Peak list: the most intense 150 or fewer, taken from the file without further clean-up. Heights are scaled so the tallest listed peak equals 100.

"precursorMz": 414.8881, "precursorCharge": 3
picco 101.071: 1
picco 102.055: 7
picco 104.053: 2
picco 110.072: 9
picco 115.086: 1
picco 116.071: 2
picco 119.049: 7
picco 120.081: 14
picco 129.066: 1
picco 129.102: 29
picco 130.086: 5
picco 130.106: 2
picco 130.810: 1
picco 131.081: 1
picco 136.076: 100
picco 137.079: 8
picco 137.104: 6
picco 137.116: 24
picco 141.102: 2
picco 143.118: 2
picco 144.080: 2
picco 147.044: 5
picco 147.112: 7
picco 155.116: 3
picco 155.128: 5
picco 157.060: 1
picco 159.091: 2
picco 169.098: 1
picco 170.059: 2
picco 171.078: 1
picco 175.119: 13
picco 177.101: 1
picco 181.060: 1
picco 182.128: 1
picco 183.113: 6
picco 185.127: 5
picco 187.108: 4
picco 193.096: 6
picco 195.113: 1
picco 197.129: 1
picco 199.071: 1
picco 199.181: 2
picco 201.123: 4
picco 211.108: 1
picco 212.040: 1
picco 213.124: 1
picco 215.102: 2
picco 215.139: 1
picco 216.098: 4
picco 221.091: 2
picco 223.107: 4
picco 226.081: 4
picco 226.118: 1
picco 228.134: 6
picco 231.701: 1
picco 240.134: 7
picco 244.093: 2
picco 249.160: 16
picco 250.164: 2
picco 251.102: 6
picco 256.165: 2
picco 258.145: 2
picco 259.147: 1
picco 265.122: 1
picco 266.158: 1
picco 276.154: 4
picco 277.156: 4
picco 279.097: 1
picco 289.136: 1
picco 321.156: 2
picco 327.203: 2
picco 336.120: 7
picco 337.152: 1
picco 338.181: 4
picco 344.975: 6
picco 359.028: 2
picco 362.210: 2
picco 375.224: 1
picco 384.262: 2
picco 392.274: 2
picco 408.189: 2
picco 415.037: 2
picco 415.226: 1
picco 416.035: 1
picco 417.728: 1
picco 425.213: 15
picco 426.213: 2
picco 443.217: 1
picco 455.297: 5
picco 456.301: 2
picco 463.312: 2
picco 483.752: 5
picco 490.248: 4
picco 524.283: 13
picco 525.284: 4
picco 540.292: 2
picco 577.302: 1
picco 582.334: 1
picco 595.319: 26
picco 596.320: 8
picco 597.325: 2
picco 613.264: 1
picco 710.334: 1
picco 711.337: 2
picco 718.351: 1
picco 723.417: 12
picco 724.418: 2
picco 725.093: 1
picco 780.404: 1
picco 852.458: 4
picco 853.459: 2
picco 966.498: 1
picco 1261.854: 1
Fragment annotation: 175.119: y1 +R, 338.181: y2 +Y, 425.213: y3 +S, 524.283: y4 +V, 595.319: y5 +A, 723.417: y6 +K, 362.210: y6 2+, 852.458: y7 +E, 966.498: y8 +N, 483.752: y8 2+, 540.292: y9 2+ +L, 277.156: b2 +YL, 321.156: y2-NH3, 408.189: y3-NH3, 577.302: y5-H2O, 417.728: y7-H2O 2+, 249.160: a2, 169.098: internal VS-H2O, 187.108: internal VS, 216.098: internal NE-CO, 223.107: internal SY-CO, 226.081: internal NE-H2O, 228.134: internal LN, 240.134: internal EK-H2O, 244.093: internal NE, 251.102: internal SY, 258.145: internal EK, 102.055: immonium E, 136.076: immonium Y, 137.079: immonium Y isotope, 250.164: a2 isotope, 426.213: y3 isotope, 525.284: y4 isotope, 596.320: y5 isotope, 597.325: y5 2nd isotope, 724.418: y6 isotope, 853.459: y7 isotope
Proposed peptide: YLNEKAVSYR, 0.99
Monoisotopic mass: 1241.6404 Da
Mass error: +1.6 ppm
Intensity explained: 55%
Neutral mass: 1241.642 Da

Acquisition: In terms of species, the sample is from Homo sapiens. The sample: material: breast tumour tissue (FFPE) spiked with super-SILAC mix. Digestion was done with trypsin. MS/MS fragmentation: HCD.